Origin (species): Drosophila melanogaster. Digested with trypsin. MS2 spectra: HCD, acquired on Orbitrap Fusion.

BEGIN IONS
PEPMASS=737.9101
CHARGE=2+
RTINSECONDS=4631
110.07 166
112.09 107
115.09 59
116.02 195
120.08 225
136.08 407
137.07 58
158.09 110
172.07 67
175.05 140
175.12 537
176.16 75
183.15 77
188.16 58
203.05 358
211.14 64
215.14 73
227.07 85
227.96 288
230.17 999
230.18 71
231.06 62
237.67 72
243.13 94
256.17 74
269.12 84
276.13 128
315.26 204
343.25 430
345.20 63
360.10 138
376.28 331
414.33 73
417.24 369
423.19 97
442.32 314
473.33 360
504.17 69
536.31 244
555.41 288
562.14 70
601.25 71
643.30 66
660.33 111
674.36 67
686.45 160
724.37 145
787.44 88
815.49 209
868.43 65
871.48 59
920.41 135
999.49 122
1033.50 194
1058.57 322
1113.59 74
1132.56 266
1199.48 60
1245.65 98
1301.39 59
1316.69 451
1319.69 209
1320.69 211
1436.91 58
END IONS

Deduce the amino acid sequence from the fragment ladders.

Precursor at m/z 737.9101 and 2+, hence neutral mass 1473.806 Da.

y ladder (C-terminus first), start = water + proton (19.018):
y1 175.12: +156.10 = R
y3 417.24: +242.12 = maybe E + L/I, or N + Q; order not shown
y5 660.33: +243.09 = maybe D + Q, or E + N, or G + W; order not shown
y7 920.41: +260.08 = maybe E + M; order not shown
y8 1033.50: +113.09 = L/I
y9 1132.56: +99.06 = V
Remainder from the last y ion to MH+: 342.25 = L/I with the terminal +229.16

Reading the b ions from the N-terminus, with a proton (1.007) as the start:
b1 343.25: +342.24 = L/I with the terminal +229.16
b2 442.32: +99.07 = V
b3 555.41: +113.09 = L/I
b4 686.45: +131.04 = M
b5 815.49: +129.04 = E
b7 1058.57: +243.08 = maybe D + Q, or E + N; order not shown
From the end of the b ladder to the whole peptide (MH+, less water): 398.23 = an unread stretch

Combined: [+229.1629]-LVLME<gap 243.08><gap 242.12>R. These steps give only the mass of each gap. L = Leu or Ile.

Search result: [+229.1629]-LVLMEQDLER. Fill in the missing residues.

The gap of 243.08 is QD, calculated 243.086.
The gap of 242.12 is LE, calculated 242.127.
The peptide's calculated mass is 1473.806 Da.

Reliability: confident
Assigned peaks:
- 175.12: y1
- 417.24: y3
- 660.33: y5
- 920.41: y7
- 1033.50: y8
- 1132.56: y9
- 343.25: b1
- 442.32: b2
- 555.41: b3
- 686.45: b4
- 815.49: b5
- 1058.57: b7
- 158.09: y1-NH3
- 643.30: y5-NH3
- 315.26: a1
- 414.33: a2
- 504.17: internal MEQD
- 112.09: imm(R-NH3)
- 230.17: tag ion